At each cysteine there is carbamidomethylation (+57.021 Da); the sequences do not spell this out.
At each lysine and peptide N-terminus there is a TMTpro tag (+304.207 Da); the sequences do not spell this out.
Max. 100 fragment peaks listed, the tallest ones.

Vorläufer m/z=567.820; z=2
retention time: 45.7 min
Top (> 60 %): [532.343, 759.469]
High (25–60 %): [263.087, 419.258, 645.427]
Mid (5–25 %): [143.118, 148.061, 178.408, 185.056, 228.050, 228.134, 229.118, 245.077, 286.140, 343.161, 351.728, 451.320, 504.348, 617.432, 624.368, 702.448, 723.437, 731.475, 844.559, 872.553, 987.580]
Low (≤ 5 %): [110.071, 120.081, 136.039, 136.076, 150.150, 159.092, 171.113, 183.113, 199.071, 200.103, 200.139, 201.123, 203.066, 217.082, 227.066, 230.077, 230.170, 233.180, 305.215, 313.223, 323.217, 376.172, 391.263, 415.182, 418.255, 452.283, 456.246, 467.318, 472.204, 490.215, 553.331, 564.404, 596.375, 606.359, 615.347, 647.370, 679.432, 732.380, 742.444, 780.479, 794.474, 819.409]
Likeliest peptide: NLVGALDE
Chance of being right: 0.55
Next best: NLVAGLDE (0.35)
These differ by one swap of neighbours.
Observed mass: 1133.625 Da
Peak assignments, assuming the first: 148.061 (y1) | 263.087 (y2) | 376.172 (y3) | 419.258 (b1) | 532.343 (b2) | 759.469 (b5) | 872.553 (b6) | 987.580 (b7) | 245.077 (y2-H2O) | 742.444 (b5-NH3) | 391.263 (a1) | 504.348 (a2) | 731.475 (a5) | 844.559 (a6) | 201.123 (int LD-CO) | 228.134 (int VGA) | 229.118 (int LD) | 305.215 (cleaved tag)

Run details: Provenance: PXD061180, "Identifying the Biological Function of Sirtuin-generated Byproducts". Material from Homo sapiens was analysed. The sample: strain: HCT116; material: cell lysate; extract: soluble fraction after 48-58 °C heat gradient; multiplexed treatments: water control, O-acetyl-ADP-ribose, ADP-ribose, nicotinamide, NAD, AMP (1 mM each). Protease: trypsin. Precursors were fragmented using HCD; instrument: Orbitrap Fusion Lumos.